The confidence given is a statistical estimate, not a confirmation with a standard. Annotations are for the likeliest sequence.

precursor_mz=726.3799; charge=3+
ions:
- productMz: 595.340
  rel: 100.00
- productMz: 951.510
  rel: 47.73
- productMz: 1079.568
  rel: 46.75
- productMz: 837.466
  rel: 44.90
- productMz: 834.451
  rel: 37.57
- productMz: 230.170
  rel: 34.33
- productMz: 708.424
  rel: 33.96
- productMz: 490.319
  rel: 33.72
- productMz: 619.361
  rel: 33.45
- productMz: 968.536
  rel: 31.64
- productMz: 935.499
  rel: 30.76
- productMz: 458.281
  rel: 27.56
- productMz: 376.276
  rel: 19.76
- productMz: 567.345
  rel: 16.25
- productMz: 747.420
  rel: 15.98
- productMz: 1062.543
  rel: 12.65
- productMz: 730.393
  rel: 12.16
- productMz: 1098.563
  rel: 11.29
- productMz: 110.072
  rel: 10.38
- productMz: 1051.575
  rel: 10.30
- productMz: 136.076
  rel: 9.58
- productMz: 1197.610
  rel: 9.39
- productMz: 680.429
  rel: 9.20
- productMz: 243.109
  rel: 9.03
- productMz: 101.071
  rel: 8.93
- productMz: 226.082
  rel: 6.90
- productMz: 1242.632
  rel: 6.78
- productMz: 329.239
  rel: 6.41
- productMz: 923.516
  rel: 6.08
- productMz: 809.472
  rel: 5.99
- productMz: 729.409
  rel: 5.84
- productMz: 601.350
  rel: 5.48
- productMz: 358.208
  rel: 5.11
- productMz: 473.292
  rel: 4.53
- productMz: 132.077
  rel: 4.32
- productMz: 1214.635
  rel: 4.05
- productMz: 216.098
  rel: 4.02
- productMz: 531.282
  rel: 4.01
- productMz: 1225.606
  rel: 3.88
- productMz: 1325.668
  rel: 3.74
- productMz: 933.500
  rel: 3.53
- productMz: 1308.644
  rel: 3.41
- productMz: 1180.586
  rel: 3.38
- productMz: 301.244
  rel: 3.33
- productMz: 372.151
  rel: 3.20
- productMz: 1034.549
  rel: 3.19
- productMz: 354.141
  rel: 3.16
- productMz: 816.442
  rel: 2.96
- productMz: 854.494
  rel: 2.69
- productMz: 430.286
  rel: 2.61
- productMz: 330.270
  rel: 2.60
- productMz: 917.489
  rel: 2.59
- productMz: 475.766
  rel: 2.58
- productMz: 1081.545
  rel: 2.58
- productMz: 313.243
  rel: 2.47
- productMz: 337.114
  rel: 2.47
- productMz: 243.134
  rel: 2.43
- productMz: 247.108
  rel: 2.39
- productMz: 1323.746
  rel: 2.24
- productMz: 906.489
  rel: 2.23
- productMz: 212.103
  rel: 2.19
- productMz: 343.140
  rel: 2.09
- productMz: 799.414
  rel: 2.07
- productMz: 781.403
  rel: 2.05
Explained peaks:
m/z 376.276: y1 +K[+229.1629]
m/z 490.319: y2 +N
m/z 619.361: y3 +E
m/z 747.420: y4 +Q
m/z 834.451: y5 +S
m/z 935.499: y6 +T
m/z 1098.563: y7 +Y
m/z 329.239: b1 +[+229.1629]-V
m/z 458.281: b2 +E
m/z 595.340: b3 +H
m/z 708.424: b4 +I
m/z 837.466: b5 +E
m/z 951.510: b6 +N
m/z 1079.568: b7 +Q
m/z 1242.632: b8 +Y
m/z 473.292: y2-NH3
m/z 601.350: y3-H2O
m/z 729.409: y4-H2O
m/z 730.393: y4-NH3
m/z 816.442: y5-H2O
m/z 917.489: y6-H2O
m/z 1081.545: y7-NH3
m/z 933.500: b6-H2O
m/z 1062.543: b7-NH3
m/z 531.282: b7-H2O++
m/z 1225.606: b8-NH3
m/z 1325.668: b9-H2O
m/z 301.244: a1
m/z 430.286: a2
m/z 567.345: a3
m/z 680.429: a4
m/z 809.472: a5
m/z 923.516: a6
m/z 1051.575: a7
m/z 1214.635: a8
m/z 216.098: internal SQ
m/z 243.109: internal NQ
m/z 243.134: internal IE
m/z 354.141: internal ENQ-H2O
m/z 372.151: internal ENQ
m/z 101.071: immonium Q
m/z 110.072: immonium H
m/z 136.076: immonium Y
m/z 230.170: whole tag
Shortlist:
1. [+229.1629]-VEHIENQYTSQENK[+229.1629] (0.99)
Mods: a TMT 6/10/11-plex tag on the N-terminus and a TMT 6/10/11-plex tag on K14 | Chemical formula: C88[13C]8H151N23[15N]2O32 | Precursor mass error: +0.6 ppm | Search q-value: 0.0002

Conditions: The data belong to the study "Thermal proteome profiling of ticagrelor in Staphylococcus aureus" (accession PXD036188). Derived from Staphylococcus aureus. The sample: tmt mix: ticagrelor doses and temperatures (2D thermal proteome profiling). Protein cleavage by trypsin. Data were collected on Q Exactive.